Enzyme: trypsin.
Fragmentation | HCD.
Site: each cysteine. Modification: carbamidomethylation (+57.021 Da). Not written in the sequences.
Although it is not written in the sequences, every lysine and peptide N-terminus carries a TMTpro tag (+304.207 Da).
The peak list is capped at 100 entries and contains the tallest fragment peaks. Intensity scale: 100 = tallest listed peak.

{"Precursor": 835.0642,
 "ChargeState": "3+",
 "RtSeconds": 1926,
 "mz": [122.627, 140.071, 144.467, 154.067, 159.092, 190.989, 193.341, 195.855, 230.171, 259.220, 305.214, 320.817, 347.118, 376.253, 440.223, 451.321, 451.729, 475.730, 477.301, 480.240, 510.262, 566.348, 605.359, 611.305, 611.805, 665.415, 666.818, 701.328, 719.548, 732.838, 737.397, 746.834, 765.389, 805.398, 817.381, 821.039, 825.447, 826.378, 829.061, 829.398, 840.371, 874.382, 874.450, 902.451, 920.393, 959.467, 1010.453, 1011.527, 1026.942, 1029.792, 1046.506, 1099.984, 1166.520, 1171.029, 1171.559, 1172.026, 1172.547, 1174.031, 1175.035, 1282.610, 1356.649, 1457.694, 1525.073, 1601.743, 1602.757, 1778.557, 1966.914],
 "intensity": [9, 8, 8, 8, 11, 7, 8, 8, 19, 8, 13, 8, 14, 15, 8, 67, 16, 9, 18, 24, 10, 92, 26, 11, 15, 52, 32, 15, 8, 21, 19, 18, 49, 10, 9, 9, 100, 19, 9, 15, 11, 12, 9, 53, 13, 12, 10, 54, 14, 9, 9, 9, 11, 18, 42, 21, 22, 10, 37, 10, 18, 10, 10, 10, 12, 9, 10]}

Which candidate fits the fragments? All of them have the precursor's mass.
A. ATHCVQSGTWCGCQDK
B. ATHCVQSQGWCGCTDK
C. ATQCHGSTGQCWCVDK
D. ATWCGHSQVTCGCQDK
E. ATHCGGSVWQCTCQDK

ATQCHGSTGQCWCVDK (C).

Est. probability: 99%
Peak annotations:
* 159.092 = Imm-W
* 305.214 = whole tag
* 347.118 = CW internal
* 376.253 = b1
* 451.321 = y1
* 451.729 = b5++
* 477.301 = b2
* 480.240 = b6++
* 566.348 = y2
* 605.359 = b3
* 665.415 = y3
* 666.818 = b10++
* 737.397 = a4
* 746.834 = b11++
* 765.389 = b4
* 825.447 = y4
* 829.061 = precursor-H2O+++
* 829.398 = precursor-NH3+++
* 874.450 = a5
* 902.451 = b5
* 959.467 = b6
* 1011.527 = y5
* 1026.942 = b15++
* 1046.506 = b7
* 1171.559 = y6
* 1356.649 = y8
* 1457.694 = y9
* 1601.743 = y11
* 1602.757 = y11 isotope